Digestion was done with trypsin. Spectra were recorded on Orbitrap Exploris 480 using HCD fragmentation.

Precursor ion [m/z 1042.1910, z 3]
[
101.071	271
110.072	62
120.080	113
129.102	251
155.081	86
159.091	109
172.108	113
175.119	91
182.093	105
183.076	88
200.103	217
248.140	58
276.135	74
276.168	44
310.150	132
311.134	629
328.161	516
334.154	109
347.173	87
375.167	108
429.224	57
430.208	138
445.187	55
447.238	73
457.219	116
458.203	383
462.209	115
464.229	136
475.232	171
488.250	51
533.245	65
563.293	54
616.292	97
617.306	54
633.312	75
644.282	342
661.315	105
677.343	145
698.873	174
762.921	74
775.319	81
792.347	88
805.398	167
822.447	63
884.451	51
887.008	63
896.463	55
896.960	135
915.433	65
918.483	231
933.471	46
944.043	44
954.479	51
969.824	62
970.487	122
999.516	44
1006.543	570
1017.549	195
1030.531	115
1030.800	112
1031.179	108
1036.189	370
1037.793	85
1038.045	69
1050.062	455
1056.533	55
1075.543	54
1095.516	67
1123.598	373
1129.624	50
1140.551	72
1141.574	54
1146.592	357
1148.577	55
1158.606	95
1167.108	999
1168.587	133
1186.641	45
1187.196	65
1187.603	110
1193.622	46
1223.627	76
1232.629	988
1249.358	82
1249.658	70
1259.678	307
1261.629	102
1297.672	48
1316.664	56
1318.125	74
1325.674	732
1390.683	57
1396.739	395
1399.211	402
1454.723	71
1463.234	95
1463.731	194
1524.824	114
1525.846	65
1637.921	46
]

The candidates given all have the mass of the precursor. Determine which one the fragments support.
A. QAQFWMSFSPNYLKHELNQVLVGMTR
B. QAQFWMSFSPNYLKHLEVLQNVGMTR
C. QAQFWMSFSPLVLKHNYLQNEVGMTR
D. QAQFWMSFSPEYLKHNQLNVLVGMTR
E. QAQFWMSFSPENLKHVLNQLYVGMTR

Pick B, QAQFWMSFSPNYLKHLEVLQNVGMTR. Matched b and y ion counts: 24 for A, 28 for B, 17 for C, 17 for D and 17 for E.

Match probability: 99%
Fragment ions: y20++ at 1167.108, y21++ at 1232.629, y22++ at 1325.674, b3-NH3 at 311.134, y17++ at 1006.543, b3 at 328.161, y18++ at 1050.062, y23++ at 1399.211, y12 at 1396.739, b4-NH3 at 458.203, y19++ at 1123.598, p-H2O+++ at 1036.189, y10 at 1146.592, b5-NH3 at 644.282, y11 at 1259.678, a1 at 101.071, y8 at 918.483, b2 at 200.103, y9 at 1017.549, y24++ M+1 at 1463.731, y12++ at 698.873, b4 at 475.232, y7 at 805.398, y6 at 677.343, y4 at 464.229, b3-H2O at 310.150, b4-H2O at 457.219, y13 at 1524.824, imm. F at 120.080, a2 at 172.108, imm. W at 159.091, internal FW at 334.154, internal PNY at 375.167, b2-H2O at 182.093, b5 at 661.315, y20-NH3++ at 1158.606, y24++ at 1463.234, y1 at 175.119, b6 at 792.347, b2-NH3 at 183.076, internal AQF at 347.173, b6-NH3 at 775.319, y21-H2O++ at 1223.627, a5 at 633.312, internal QF at 276.135, y13++ at 762.921, a4 at 447.238, y24-NH3++ at 1454.723, b18-NH3++ at 1095.516, imm. H at 110.072, internal QF-CO at 248.140, y23-NH3++ at 1390.683, y22-H2O++ at 1316.664, y5 at 563.293, internal PNYL at 488.250, y14 at 1637.921, y2 at 276.168